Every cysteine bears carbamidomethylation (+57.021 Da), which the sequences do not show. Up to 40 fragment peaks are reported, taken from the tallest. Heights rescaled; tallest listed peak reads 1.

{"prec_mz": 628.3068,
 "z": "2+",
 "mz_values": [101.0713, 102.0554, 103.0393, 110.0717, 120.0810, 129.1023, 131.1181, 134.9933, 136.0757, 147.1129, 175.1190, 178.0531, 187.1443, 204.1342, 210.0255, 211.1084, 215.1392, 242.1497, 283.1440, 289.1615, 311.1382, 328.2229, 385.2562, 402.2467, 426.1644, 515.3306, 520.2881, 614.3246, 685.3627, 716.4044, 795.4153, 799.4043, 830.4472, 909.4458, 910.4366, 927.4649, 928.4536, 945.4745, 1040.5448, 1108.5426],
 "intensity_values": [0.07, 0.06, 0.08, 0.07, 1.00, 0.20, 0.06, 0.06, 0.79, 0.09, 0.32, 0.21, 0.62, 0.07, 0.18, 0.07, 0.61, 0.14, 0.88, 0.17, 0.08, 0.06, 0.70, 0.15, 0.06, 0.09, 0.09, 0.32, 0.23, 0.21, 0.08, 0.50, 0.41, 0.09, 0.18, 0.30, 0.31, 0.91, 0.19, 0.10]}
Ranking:
1. FYDNSNLINR 99%
Elemental formula: C55H82N16O18
Error: -0.2 ppm
Backbone bonds with an ion: 8 of 9
Protein's organism: Saccharomyces cerevisiae
Observed mass: 1254.599 Da
Order taken from the database: S5-N6
Peaks accounted for: 120.0810: immonium F; 136.0757: immonium Y; 175.1190: y1+; 283.1440: a2+; 289.1615: y2+; 311.1382: b2+; 402.2467: y3+; 426.1644: b3+; 515.3306: y4+; 716.4044: y6+; 830.4472: y7+; 927.4649: y8-H2O+; 928.4536: y8-NH3+; 945.4745: y8+; 1108.5426: y9+

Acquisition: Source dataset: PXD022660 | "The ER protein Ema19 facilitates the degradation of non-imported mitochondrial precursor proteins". The study's record names Chlamydomonas reinhardtii and Saccharomyces cerevisiae. Sample details: material: cell lysate; medium: full medium with 2% glucose; extract: GFP-Trap co-immunoprecipitation, on-bead tryptic digest. Enzyme: trypsin. Spectrometer: Q Exactive HF. Charge deconvolution was applied to those fragments whose charge was readable.